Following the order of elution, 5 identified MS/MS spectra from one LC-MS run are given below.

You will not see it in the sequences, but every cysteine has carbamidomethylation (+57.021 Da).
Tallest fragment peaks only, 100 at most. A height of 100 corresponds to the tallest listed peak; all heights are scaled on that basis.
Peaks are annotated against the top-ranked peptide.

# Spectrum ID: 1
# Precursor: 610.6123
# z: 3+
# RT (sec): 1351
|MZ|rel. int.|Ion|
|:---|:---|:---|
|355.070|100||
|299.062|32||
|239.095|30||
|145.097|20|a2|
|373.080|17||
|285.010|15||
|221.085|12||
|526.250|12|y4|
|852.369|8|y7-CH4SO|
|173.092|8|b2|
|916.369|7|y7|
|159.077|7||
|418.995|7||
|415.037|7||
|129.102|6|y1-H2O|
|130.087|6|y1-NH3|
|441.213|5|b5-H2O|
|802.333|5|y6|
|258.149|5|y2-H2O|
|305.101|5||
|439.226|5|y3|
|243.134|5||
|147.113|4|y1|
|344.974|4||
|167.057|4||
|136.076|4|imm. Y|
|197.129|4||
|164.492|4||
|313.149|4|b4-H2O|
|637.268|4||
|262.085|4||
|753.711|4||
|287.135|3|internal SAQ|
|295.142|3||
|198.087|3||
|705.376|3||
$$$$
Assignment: TASAQLEGGVNM[Oxidation]ESYEK
Confidence in the match: 90%
Competing matches: none in contention
Molecular formula: C75H120N20O31S; Intensity explained: 27%; Cleavages seen: 6 of 16; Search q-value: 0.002; Protein: Inosine-5'-monophosphate dehydrogenase (SMACR_02848, A0A8S8ZTT4)

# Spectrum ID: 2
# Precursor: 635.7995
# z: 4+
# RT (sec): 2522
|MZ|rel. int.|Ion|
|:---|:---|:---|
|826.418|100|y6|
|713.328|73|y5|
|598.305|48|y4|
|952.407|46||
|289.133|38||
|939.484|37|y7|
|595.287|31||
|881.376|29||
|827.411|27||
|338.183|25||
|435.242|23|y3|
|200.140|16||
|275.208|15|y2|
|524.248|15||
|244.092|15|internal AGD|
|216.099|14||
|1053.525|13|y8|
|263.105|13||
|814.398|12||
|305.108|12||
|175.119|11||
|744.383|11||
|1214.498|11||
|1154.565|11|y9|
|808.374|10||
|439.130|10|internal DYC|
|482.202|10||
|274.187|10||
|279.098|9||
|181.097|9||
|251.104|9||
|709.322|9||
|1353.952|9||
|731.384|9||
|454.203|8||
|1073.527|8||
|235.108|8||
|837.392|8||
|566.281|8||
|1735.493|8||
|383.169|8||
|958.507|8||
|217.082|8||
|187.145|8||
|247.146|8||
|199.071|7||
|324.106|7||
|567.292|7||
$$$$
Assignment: ATAGDTHLGGQDFDTNLLDYCKK
Confidence in the match: 90%
Competing matches: none in contention
Molecular formula: C108H166N30O39S; Intensity explained: 41%; Cleavages seen: 8 of 22; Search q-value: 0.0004; Protein: non-chaperonin molecular chaperone ATPase (SMACR_04972, A0A8S8ZGD3)

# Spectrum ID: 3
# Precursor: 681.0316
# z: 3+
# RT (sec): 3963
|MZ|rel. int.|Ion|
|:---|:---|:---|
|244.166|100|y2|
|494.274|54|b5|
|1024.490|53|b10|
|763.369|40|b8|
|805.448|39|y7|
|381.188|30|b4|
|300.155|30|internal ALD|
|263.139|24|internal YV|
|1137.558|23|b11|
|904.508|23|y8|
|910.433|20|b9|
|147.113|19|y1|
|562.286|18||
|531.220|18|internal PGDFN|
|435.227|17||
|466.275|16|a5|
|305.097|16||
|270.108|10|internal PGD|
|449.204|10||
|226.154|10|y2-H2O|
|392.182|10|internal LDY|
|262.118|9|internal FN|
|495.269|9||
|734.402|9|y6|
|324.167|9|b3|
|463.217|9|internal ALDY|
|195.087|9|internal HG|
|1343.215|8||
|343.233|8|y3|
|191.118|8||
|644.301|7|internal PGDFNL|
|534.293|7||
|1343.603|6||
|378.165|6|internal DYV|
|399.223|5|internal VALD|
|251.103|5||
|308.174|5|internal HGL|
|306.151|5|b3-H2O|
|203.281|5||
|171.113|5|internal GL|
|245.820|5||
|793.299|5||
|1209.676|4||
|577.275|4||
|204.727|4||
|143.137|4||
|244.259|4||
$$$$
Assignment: SVHGLPGDFNLVALDYVPK
Confidence in the match: 99%
Competing matches: none in contention
Molecular formula: C95H145N23O27; Intensity explained: 81%; Cleavages seen: 12 of 18; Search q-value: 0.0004; Protein: Pyruvate decarboxylase (SMACR_03488, A0A8S8ZJ11)

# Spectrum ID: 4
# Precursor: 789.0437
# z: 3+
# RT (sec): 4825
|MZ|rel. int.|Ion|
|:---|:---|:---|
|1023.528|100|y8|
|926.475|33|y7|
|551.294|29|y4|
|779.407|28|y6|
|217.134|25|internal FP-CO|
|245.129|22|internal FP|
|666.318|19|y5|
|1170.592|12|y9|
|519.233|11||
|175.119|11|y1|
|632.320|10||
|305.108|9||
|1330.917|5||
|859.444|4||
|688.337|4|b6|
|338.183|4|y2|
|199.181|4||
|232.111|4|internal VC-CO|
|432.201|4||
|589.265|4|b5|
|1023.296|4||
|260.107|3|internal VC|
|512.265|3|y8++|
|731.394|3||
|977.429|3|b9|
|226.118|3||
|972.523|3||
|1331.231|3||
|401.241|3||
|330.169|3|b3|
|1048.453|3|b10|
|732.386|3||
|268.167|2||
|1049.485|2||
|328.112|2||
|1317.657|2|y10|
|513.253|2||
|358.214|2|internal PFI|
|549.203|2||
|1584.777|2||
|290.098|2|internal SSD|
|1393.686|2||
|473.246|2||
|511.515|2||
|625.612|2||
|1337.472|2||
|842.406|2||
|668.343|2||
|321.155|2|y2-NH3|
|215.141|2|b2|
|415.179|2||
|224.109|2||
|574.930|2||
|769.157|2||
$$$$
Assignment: LTDVCVSSDAFFPFIDNVYR
Confidence in the match: 99%
Competing matches: none in contention
Molecular formula: C108H157N25O33S; Intensity explained: 76%; Cleavages seen: 14 of 19; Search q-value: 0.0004; Protein: MGS-like domain-containing protein (SMACR_05730, A0A8S8ZBR0)

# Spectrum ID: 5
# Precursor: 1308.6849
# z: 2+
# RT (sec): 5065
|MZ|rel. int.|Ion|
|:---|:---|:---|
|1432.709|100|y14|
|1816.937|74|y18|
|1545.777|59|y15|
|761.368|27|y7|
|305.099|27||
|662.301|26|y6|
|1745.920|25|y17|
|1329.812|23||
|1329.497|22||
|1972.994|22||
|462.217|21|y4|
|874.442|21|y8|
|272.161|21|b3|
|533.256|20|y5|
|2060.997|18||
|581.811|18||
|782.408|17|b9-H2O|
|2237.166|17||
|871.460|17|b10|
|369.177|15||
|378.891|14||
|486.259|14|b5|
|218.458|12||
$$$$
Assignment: TGLVDASGVASLLGTTEVAIVEADAEK
Confidence in the match: 90%
Competing matches: none in contention
Molecular formula: C112H190N28O43; Intensity explained: 70%; Cleavages seen: 11 of 26; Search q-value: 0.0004; Protein: Heat shock protein 60 (SMACR_02337, A0A8S8ZTK5)

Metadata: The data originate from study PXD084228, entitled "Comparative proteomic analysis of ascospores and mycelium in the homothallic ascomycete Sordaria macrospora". The sample is from Sordaria macrospora. Digestion: trypsin. Acquisition details: instrument Q Exactive HF, fragmentation HCD.